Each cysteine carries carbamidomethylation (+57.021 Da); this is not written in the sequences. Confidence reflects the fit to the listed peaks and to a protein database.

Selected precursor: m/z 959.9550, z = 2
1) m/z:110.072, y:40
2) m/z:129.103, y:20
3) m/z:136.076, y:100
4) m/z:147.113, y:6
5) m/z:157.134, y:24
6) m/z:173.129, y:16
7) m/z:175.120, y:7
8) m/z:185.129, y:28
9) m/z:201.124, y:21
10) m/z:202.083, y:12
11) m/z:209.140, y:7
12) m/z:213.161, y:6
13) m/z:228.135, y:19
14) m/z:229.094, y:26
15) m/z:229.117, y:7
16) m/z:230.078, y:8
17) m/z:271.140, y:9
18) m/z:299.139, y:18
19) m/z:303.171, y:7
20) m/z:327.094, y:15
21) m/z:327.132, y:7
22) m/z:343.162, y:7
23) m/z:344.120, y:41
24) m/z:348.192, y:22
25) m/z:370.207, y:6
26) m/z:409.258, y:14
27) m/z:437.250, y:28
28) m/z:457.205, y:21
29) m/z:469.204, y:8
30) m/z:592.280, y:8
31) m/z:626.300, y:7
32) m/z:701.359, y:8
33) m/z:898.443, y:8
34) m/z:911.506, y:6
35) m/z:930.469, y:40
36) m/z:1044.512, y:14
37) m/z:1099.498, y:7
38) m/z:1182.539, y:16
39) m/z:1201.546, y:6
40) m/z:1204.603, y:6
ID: ALYYSNYNPDQQMALK (confidence 0.90)
Mods: none | Calculated monoisotopic mass: 1917.8931 Da | Precursor mass error: +1.2 ppm | Bond coverage: 5 of 15 | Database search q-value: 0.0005 | Residues the ladder does not order: A1-L2, Y4-Y7, P9-L15
Identified fragments: 136.08 [imm Y], 930.47 [y8], 185.13 [b2], 157.13 [a2], 348.19 [b3], 129.10 [y1-H2O], 1044.51 [y9], 469.20 [int. PDQQ], 701.36 [y6-NH3], 327.13 [int. NPD], 147.11 [y1]

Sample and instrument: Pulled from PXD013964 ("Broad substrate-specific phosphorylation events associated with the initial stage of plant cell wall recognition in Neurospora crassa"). Sampled organism(s): Neurospora crassa. Conditions of this sample: strain: FGSC 2489; genotype: wild type; medium: Vogel's salts, pre-grown on 2% sucrose; treatment: D-xylose; dose: 2 mM; time: 2 minute. Protease: trypsin. The spectra were recorded on Q Exactive.